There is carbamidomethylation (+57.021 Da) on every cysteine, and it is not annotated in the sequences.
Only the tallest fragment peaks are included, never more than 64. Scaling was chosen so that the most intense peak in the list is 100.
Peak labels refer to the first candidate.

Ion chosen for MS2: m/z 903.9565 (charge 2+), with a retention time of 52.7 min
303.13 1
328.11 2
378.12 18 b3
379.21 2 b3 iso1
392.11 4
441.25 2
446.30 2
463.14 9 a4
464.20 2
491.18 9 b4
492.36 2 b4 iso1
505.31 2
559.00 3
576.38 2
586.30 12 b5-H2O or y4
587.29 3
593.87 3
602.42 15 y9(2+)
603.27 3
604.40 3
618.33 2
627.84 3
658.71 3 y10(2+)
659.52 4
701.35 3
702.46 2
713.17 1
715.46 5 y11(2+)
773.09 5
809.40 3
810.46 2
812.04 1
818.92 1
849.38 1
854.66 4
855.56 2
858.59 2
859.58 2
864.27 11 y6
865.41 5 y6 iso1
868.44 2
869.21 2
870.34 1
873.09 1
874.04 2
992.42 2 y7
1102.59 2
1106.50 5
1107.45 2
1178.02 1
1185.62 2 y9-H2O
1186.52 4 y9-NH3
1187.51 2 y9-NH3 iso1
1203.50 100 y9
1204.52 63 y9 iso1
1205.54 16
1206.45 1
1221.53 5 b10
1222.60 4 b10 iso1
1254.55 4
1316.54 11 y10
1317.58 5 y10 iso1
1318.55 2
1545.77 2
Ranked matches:
* VYDIIPNKYDTFYR [confident, 99%]
Formula: C86H123N19O24; Neutral mass: 1805.898 Da

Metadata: The analysed material came from Trypanosoma cruzi Dm28c. Conditions of this sample: strain: Dm28c; treatment: pull-down bait TcSub2. Enzymatic digestion was performed using trypsin. Instrument | LTQ Orbitrap XL ETD. Fragment m/z values are accurate only to about 0.5.